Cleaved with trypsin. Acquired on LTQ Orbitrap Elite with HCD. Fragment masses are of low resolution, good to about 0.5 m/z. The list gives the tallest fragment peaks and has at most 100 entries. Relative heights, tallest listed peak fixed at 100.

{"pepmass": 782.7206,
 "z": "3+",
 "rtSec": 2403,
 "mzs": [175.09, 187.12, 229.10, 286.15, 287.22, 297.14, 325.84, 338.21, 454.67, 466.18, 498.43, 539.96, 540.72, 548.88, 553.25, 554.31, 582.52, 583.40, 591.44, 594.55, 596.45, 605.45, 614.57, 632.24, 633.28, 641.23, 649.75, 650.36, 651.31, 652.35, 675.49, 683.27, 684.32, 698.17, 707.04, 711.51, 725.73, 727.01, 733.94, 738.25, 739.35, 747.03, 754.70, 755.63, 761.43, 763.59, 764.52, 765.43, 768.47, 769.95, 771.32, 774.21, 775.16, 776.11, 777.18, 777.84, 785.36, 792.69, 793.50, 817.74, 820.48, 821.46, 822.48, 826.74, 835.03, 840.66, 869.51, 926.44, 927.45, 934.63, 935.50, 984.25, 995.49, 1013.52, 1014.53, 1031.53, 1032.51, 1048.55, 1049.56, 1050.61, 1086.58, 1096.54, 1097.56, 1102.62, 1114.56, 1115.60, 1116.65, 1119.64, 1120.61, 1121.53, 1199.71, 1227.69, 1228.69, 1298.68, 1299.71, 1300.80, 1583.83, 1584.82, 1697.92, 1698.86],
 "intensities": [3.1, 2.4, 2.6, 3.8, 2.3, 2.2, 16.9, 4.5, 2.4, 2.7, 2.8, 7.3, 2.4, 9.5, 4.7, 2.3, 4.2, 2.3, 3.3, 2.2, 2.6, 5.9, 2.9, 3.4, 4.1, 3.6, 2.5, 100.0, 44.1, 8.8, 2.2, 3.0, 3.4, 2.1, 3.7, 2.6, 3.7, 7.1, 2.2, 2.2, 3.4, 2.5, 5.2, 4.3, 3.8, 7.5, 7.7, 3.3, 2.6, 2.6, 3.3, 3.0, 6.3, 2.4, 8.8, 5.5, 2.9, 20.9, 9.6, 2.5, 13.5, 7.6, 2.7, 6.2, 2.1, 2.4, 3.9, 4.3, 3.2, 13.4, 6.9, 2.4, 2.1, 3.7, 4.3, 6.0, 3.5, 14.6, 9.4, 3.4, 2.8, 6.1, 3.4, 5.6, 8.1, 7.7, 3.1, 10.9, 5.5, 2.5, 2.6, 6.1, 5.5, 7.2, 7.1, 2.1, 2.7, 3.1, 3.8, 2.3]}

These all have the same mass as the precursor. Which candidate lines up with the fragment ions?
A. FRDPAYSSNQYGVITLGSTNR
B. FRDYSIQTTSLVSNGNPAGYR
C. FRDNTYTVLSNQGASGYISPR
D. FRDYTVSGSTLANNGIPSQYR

D, namely FRDYTVSGSTLANNGIPSQYR. b and y ions matched: 6 for A, 9 for B, 5 for C and 26 for D.

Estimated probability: 0.99
What each peak is:
- y1, 175.09
- y2, 338.21
- y4, 553.25
- y5, 650.36
- y5^2, 325.84
- y6, 763.59
- y7, 820.48
- y8, 934.63
- y9, 1048.55
- y10, 1119.64
- b5, 683.27
- b7, 869.51
- b8, 926.44
- b9, 1013.52
- b10, 1114.56
- b11, 1227.69
- b12, 1298.68
- b13^2, 707.04
- b15, 1583.83
- b15^2, 792.69
- y9-NH3, 1031.53
- y10-NH3, 1102.62
- b9-H2O, 995.49
- b10-H2O, 1096.54
- b10-H2O^2, 548.88
- prec-H2O^3, 777.18
- y5 isotope, 651.31
- y7 isotope, 821.46
- b8 isotope, 927.45
- y8 isotope, 935.50
- y9-NH3 isotope, 1032.51
- y9 isotope, 1049.56
- y10 isotope, 1120.61
- b11 isotope, 1228.69
- b12 isotope, 1299.71
- b15 isotope, 1584.82